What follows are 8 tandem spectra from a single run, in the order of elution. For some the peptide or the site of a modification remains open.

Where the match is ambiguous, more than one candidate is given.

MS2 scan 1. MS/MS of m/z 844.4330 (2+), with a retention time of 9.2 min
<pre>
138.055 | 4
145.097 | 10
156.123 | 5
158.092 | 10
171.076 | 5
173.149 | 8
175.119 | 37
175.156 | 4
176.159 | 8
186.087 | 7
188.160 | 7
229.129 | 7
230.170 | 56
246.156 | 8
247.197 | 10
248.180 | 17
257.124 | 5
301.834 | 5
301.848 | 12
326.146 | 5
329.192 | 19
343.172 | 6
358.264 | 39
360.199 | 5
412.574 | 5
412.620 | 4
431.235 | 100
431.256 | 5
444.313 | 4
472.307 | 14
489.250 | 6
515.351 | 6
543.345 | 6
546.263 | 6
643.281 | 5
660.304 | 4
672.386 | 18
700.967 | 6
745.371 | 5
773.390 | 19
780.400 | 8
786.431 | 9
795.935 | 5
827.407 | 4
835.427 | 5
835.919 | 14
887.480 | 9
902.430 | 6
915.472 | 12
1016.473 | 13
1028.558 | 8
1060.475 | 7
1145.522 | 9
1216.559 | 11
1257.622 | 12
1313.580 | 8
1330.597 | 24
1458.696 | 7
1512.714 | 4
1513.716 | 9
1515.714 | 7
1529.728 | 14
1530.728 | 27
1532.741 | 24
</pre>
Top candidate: K(+229.16)NAENELNDANAR (prob. 70%); alternatively (+229.16)-KNAENELNDANAR (prob. 25%)
Same sequence; the site is what is uncertain.
Protein match: Paramyosin (A0A286QYA2)
Fragment annotation, assuming the first: y1-17 at 158.092, y1 at 175.119, internal-NA at 186.087, y2-17 at 229.129, whole tag at 230.170, y2 at 246.156, internal-ANA at 257.124, y3-17 at 343.172, y3 at 360.199, y4 at 431.235, a2 at 444.313, b2 at 472.307, a3 at 515.351, b3 at 543.345, y5 at 546.263, y6-17 at 643.281, y6 at 660.304, b4 at 672.386, y7 at 773.390, b5 at 786.431, prec-18^2 at 835.427, prec-17^2 at 835.919, a6 at 887.480, y8 at 902.430, b6 at 915.472, y9 at 1016.473, b7 at 1028.558, y10 at 1145.522, y11 at 1216.559, b9 at 1257.622, y12-17 at 1313.580, y12 at 1330.597

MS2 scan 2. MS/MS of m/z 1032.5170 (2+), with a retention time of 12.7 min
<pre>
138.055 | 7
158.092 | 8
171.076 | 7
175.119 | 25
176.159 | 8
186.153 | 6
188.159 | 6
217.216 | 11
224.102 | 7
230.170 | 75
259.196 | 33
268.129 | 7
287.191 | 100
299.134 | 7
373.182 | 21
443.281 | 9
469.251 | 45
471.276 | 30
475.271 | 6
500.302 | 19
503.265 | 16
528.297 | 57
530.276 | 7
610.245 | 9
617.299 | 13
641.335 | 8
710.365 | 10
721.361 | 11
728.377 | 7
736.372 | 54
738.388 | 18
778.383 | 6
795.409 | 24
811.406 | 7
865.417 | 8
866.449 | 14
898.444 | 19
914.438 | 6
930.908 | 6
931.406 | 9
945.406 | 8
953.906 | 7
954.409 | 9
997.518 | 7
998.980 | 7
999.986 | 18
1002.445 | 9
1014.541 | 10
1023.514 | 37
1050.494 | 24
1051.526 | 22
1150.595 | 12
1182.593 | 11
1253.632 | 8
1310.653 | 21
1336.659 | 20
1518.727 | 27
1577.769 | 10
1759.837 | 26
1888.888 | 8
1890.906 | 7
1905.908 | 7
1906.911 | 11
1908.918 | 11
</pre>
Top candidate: no reliable match

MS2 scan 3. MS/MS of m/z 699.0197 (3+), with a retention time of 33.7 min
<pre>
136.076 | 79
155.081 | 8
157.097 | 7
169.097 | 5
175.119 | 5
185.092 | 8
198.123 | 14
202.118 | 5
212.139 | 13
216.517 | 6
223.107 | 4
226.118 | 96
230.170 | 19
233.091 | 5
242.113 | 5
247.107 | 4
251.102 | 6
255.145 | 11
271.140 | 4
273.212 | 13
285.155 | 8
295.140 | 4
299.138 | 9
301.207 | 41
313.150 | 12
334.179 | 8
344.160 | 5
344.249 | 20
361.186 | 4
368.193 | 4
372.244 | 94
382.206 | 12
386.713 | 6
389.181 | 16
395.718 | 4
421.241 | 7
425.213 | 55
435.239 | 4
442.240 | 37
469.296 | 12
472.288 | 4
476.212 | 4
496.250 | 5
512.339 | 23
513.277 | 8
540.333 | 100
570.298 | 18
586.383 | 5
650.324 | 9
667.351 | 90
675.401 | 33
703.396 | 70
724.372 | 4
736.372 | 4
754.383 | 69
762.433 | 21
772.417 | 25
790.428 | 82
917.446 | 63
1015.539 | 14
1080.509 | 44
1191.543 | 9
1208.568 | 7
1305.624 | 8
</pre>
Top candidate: (+229.16)-AAPAYSPQYYSPGAP(+15.99)GPR (prob. 70%)
Fragment annotation: immonium Y at 136.076, internal-PG at 155.081, internal-SP-28 at 157.097, internal-AP at 169.097, y1 at 175.119, internal-SP at 185.092, internal-PQ-28 at 198.123, internal-YS-28 at 223.107, internal-PQ at 226.118, whole tag at 230.170, internal-YS-18 at 233.091, internal-SPG at 242.113, internal-YS at 251.102, y2-17 at 255.145, a1 at 273.212, internal-SPQ-18 at 295.140, b1 at 301.207, internal-SPQ at 313.150, y7^2 at 334.179, a2 at 344.249, b2 at 372.244, internal-PQY at 389.181, y4-17 at 425.213, y4 at 442.240, b3 at 469.296, internal-YSPQ at 476.212, y5-17 at 496.250, a4 at 512.339, y5 at 513.277, b4 at 540.333, y6 at 570.298, y7-17 at 650.324, y7 at 667.351, a5 at 675.401, b5 at 703.396, y8-18 at 736.372, y8 at 754.383, a6 at 762.433, b6-18 at 772.417, b6 at 790.428, y9 at 917.446, b8 at 1015.539, y10 at 1080.509, y11-17 at 1191.543, y11 at 1208.568, y12 at 1305.624

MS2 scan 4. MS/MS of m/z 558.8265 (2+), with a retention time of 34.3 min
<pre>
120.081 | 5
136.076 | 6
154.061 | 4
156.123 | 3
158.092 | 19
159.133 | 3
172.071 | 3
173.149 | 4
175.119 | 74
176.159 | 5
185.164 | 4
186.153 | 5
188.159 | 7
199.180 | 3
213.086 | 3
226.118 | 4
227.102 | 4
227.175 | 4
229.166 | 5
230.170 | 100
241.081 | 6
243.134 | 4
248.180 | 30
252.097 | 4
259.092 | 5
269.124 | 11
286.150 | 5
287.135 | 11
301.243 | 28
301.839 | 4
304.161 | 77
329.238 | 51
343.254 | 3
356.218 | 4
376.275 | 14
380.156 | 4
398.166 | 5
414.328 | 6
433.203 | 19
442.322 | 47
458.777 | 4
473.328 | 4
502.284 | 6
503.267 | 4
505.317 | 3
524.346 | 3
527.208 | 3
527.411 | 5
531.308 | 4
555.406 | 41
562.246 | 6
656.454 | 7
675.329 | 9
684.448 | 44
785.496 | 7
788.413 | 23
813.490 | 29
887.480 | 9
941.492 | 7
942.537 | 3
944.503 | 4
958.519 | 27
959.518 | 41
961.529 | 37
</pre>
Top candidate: (+229.16)-VLLEEER (prob. 99%)
Precursor error: -0.4 ppm
Protein match: Paramyosin (A0A286QYA2)
Fragment annotation: y1-17 at 158.092, y1 at 175.119, internal-LL-28 at 199.180, internal-LL at 227.175, whole tag at 230.170, internal-EE-18 at 241.081, internal-LE at 243.134, internal-EE at 259.092, y2-18 at 286.150, y2-17 at 287.135, a1 at 301.243, y2 at 304.161, b1 at 329.238, internal-LLE at 356.218, a2 at 414.328, y3 at 433.203, b2 at 442.322, a3 at 527.411, b3 at 555.406, y4 at 562.246, a4 at 656.454, y5 at 675.329, b4 at 684.448, a5 at 785.496, y6 at 788.413, b5 at 813.490, b6 at 942.537

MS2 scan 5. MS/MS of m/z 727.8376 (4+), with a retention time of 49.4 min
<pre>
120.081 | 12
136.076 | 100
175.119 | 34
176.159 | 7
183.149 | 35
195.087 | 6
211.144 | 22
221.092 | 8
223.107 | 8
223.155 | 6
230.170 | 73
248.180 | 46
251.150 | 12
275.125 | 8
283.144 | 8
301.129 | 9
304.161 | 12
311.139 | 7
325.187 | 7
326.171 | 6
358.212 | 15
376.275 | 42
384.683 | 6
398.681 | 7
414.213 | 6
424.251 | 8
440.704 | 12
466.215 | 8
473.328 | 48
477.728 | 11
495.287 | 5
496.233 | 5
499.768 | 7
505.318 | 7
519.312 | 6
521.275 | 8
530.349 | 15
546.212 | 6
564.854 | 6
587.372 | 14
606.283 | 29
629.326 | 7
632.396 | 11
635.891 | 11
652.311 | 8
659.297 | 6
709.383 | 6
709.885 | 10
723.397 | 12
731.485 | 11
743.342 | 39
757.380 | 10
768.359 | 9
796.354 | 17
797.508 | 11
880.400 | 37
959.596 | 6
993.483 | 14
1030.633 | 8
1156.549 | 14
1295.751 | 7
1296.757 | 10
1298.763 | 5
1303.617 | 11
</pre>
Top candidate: YGMGHLHYASYDPIFYIHHSQTDR (prob. 99%)
Precursor error: +0.9 ppm
Protein match: Hemocyanin type 1 (A0A7R6RYX0)
Fragment annotation: immonium F at 120.081, immonium Y at 136.076, y1 at 175.119, b2 at 221.092, internal-DPI at 326.171, internal-PIF at 358.212, b7^2 at 398.681, internal-LHY at 414.213, y7^2 at 440.704, internal-PIFY at 521.275, b5 at 546.212, y5 at 606.283, y10^2 at 652.311, b6 at 659.297, y6 at 743.342, y12^2 at 757.380, b19^3 at 768.359, b7 at 796.354, y7 at 880.400, y8 at 993.483, y9 at 1156.549, y10 at 1303.617

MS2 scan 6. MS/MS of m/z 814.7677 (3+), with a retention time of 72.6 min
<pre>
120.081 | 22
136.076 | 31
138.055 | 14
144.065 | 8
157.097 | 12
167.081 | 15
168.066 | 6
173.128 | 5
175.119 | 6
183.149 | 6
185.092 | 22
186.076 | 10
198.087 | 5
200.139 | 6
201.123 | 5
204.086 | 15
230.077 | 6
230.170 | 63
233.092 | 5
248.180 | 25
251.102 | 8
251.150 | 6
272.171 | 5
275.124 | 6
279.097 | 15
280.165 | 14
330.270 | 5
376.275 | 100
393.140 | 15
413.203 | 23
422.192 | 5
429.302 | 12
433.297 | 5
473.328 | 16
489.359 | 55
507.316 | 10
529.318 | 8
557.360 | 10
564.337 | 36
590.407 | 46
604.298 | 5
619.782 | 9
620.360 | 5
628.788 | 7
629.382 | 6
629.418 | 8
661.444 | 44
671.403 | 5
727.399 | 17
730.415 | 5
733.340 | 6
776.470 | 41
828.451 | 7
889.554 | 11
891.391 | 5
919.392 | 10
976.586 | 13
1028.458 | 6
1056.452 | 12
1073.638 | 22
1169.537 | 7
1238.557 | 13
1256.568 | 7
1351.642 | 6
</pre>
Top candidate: YDNLEFHHLSIPSLDATLK(+229.16) (prob. 99%)
Precursor error: +0.8 ppm
Protein match: Hemocyanin type 1 (A0A7R6RYX0)
Fragment annotation: immonium F at 120.081, immonium Y at 136.076, internal-PS-28 at 157.097, internal-PS-18 at 167.081, internal-LS-28 at 173.128, internal-PS at 185.092, internal-LS at 201.123, internal-DN at 230.077, whole tag at 230.170, a2 at 251.102, internal-HL at 251.150, internal-HH at 275.124, b2 at 279.097, y1 at 376.275, b3 at 393.140, internal-PSLD at 413.203, internal-FHH at 422.192, y2 at 489.359, y3 at 590.407, b10-18^2 at 619.782, b10^2 at 628.788, y4 at 661.444, y5 at 776.470, y6 at 889.554, b7 at 919.392, y7 at 976.586, a8 at 1028.458, b8 at 1056.452, y8 at 1073.638, b9 at 1169.537, b10-18 at 1238.557, b10 at 1256.568, b11-18 at 1351.642

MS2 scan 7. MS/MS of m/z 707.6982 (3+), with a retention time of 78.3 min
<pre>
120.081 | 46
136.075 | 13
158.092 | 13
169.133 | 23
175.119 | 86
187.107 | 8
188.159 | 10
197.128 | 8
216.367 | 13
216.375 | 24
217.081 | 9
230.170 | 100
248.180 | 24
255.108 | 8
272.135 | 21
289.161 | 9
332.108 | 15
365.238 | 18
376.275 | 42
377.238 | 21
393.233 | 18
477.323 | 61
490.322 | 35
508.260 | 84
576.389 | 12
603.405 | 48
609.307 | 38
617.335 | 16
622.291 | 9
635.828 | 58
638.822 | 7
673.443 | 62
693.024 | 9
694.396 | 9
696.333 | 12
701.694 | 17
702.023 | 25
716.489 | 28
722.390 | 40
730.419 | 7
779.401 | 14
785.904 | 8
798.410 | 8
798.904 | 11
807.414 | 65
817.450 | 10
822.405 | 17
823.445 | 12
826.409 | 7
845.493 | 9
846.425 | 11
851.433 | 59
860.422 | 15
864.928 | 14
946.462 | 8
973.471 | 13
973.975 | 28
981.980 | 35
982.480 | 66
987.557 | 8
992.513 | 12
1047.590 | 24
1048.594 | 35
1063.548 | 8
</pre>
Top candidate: no confident match

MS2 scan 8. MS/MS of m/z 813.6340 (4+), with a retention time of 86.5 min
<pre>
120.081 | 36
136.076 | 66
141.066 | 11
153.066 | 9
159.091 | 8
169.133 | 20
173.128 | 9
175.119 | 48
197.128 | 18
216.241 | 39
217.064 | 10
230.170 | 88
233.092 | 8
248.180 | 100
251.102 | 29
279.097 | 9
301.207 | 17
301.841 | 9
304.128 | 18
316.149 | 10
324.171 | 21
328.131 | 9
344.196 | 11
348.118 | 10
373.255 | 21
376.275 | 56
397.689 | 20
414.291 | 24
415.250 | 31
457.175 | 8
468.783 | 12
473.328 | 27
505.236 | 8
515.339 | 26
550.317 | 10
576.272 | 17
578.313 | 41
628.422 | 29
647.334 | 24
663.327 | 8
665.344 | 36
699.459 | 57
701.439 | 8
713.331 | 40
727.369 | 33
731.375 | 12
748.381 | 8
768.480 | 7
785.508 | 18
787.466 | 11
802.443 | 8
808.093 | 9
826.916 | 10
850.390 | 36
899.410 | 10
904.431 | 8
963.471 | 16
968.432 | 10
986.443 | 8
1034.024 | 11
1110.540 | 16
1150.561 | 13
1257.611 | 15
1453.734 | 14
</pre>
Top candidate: (+229.16)-GQYSMSSLEYSAFDPVFFLHHANTDR with an M+3 precursor (prob. 90%)
Protein match: Hemocyanin type 1 (A0A7R6RYX0)
Fragment annotation: immonium F at 120.081, immonium Y at 136.076, y1 at 175.119, whole tag at 230.170, internal-PVF at 344.196, b2 at 415.250, y4 at 505.236, a3 at 550.317, y5 at 576.272, b3 at 578.313, b4-18 at 647.334, b4 at 665.344, y6 at 713.331, y12^2 at 727.369, y7 at 850.390, y8 at 963.471, y9 at 1110.540, y10 at 1257.611, y12 at 1453.734

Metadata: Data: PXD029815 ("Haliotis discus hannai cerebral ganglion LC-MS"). The analysed material came from Haliotis discus hannai. The sample: run type: fraction series; material: cerebral ganglion; time of day: 00:00 (group D) and 12:00 (group L) mixed in TMT set. enzyme=trypsin. The measurements used LTQ FT as the mass spectrometer and HCD for fragmentation.